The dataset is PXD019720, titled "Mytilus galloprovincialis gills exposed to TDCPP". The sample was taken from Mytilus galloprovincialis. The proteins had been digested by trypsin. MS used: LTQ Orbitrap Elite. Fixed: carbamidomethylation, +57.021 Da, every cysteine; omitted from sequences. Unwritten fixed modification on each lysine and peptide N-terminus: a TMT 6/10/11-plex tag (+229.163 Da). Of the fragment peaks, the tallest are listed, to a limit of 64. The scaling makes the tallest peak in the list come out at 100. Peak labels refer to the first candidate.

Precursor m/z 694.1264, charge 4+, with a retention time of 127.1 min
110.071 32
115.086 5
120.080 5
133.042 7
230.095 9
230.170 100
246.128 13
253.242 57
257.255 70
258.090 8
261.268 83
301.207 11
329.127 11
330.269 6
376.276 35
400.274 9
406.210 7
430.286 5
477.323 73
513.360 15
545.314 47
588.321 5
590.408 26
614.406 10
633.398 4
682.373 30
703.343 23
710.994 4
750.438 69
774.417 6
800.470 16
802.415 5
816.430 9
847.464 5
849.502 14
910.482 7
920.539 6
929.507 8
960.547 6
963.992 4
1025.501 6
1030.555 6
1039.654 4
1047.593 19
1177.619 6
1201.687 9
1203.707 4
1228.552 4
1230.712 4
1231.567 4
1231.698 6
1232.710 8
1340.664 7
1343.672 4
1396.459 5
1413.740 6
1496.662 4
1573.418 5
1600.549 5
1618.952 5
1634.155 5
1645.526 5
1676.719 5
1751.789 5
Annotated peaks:
y1 +K: 376.276
y2 +T: 477.323
y3 +L: 590.408
y4 +C: 750.438
y5 +V: 849.502
y6 +A: 920.539
y8 +PC: 1177.619
b2 +SL: 430.286
b3 +D: 545.314
b4 +H: 682.373
b6 +ID: 910.482
b7 +D: 1025.501
b11^2: 847.464
int PCA: 329.127
int DDK: 588.321
int DDKD: 703.343
immonium H: 110.071
immonium C(cam): 133.042
whole tag: 230.170
Rank 1: SLDHIDDKDVPCAVCLTK
Confidence in the match: near certain
PTMs: only the fixed ones; Molecular formula: C111[13C]12H204N27[15N]3O37S2; Calculated mass: 2772.4759 Da; Bonds covered: 13 of 17; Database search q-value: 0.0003; Neutral mass: 2772.476 Da